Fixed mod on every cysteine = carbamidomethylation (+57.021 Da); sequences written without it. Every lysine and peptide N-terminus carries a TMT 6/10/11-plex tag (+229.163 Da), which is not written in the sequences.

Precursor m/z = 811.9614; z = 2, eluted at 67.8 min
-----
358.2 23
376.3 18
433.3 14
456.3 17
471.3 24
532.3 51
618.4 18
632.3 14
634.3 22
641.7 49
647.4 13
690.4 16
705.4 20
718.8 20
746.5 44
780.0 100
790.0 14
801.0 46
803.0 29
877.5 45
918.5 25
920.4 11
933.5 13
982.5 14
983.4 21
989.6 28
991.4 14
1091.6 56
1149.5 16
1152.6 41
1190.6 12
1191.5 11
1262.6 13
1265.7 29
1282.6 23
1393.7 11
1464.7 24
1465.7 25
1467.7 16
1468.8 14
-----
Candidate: QIYAGDVDVGK
Assignment confidence: near certain, 99%
Other possibilities: none
Modified residues: only the fixed ones
Formula: C67[13C]8H121N15[15N]2O22
Calculated monoisotopic mass: 1621.9081 Da
Bond coverage: 9 of 10
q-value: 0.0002
Protein's organism: Homo sapiens
Ions assigned:
1091.6,b8
532.3,y3
877.5,b6
746.5,y5
1152.6,y9
803.0,precursor-H2O++
1265.7,y10
989.6,y8
918.5,y7
471.3,b2
358.2,b1
634.3,b3
705.4,b4
376.3,y1
433.3,y2
647.4,y4
1190.6,b9
1191.5,b9 isotope

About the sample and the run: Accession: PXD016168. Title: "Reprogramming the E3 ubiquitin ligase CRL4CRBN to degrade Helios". The analysed material came from Homo sapiens. Cleavage enzyme: trypsin. Precursors were fragmented using CID; instrument: Orbitrap Fusion Lumos. Fragments were measured at unit resolution, so match them within 0.5 m/z.